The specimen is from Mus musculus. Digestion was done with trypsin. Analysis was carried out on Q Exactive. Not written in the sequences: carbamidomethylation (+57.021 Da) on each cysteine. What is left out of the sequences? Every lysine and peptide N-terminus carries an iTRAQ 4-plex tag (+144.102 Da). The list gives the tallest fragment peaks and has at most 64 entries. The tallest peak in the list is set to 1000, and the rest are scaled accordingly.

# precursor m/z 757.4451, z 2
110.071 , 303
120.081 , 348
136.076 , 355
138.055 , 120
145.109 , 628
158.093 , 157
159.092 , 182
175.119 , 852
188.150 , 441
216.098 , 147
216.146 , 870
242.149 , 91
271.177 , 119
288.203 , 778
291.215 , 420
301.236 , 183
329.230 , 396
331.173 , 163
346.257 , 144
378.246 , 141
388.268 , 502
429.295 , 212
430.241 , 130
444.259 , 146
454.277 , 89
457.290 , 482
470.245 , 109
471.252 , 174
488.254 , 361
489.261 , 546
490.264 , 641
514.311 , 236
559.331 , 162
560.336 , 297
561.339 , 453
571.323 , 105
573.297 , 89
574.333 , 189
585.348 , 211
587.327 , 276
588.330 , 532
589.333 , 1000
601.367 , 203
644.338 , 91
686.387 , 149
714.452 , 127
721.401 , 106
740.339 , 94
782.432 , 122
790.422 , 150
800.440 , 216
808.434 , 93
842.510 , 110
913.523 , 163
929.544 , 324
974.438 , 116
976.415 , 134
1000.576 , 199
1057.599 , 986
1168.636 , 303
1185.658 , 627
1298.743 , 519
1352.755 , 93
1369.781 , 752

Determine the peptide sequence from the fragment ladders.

The neutral mass of the precursor (m/z 757.4451, 2+) is 1512.876 Da.

Series: y; read from: C-terminus; start: water plus a proton (19.018):
y1 175.119: +156.101 = R
y2 288.203: +113.084 = L/I
y ion 601.367: +313.164 = residues left unassigned
y ion 714.452: +113.085 = L/I
y ion 842.510: +128.058 = Q
y ion 929.544: +87.034 = S
y ion 1000.576: +71.032 = A
y ion 1057.599: +57.023 = G
y ion 1185.658: +128.059 = Q
y ion 1298.743: +113.085 = L/I
Gap between the last y ion and the whole peptide (MH+): 215.14 = A with the terminal +144.10

b series, read from the N-terminus, starting from a proton (1.007):
b1 216.146: +215.139 = A with the terminal +144.10
b2 329.230: +113.084 = L/I
b3 457.290: +128.060 = Q
b4 514.311: +57.021 = G
b5 585.348: +71.037 = A
b7 800.440: +215.092 = a mass that would fit N + T, or Q + S
b8 913.523: +113.083 = L/I

These steps get as far as ALQGASQL<313.164>LR, leaving the gaps open. I and L are not distinguished.

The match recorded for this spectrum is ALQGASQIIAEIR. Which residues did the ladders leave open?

313.164: IAE, 313.164 by calculation
Its calculated mass is 1512.875 Da, and the precursor gives 1512.876.

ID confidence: 0.99
Ions assigned:
m/z 145.109: whole tag
m/z 158.093: y1-NH3
m/z 175.119: y1
m/z 188.150: a1
m/z 216.098: internal SQ
m/z 216.146: b1
m/z 242.149: internal LQ
m/z 271.177: y2-NH3
m/z 288.203: y2
m/z 301.236: a2
m/z 329.230: b2
m/z 429.295: a3
m/z 457.290: b3
m/z 471.252: y4-NH3
m/z 514.311: b4
m/z 585.348: b5
m/z 601.367: y5
m/z 714.452: y6
m/z 782.432: b7-H2O
m/z 800.440: b7
m/z 842.510: y7
m/z 913.523: b8
m/z 929.544: y8
m/z 1000.576: y9
m/z 1057.599: y10
m/z 1168.636: y11-NH3
m/z 1185.658: y11
m/z 1298.743: y12